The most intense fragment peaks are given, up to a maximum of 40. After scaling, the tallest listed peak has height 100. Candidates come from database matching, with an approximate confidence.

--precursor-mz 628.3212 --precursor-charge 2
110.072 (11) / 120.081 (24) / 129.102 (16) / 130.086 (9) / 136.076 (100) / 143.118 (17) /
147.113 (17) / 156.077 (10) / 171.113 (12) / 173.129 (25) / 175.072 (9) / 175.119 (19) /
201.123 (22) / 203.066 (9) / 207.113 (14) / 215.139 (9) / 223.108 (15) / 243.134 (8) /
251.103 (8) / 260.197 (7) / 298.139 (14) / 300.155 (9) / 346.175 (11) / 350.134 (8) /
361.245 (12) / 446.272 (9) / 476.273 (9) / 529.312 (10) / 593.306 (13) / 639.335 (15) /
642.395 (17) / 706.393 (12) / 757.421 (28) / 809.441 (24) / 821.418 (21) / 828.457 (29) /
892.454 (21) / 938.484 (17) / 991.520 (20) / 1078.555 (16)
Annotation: imm(Y) = 136.076, a2 = 173.129, y1 = 175.119, b2 = 201.123, internal-ADI = 300.155, b3-H2O = 346.175, internal-YAD = 350.134, y4 = 446.272, y5-CH4SO = 529.312, y5 = 593.306, y6-CH4SO = 642.395, y6 = 706.393, y7-CH4SO = 757.421, y7 = 821.418, y8-CH4SO = 828.457, y8 = 892.454, y9-CH4SO = 991.520, y10-CH4SO = 1078.555
Top hit: LSYADIM[+15.9949]SALR [very strong]
Modifications: oxidation on M7; Error: +0.0 ppm; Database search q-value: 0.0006; Protein: Probable mitochondrial glutathione transporter SLC25A40 isoform X1 (LOC118281611, A0A9R0DK92); Protein positions: 175-185; Organism: Spodoptera frugiperda; Order not shown by the fragments: L1-S2, S8-L10

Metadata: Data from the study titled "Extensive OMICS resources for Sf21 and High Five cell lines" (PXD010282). Species listed for the study: Spodoptera frugiperda and Trichoplusia ni. Conditions of this sample: strain: Sf21; material: cells; extract: tryptic peptides, high pH reversed-phase prefractionated; method: MaxQuant Andromeda peak list, HCD FTMS. Digestion was done with trypsin. Charge deconvolution was applied to those fragments whose charge was readable.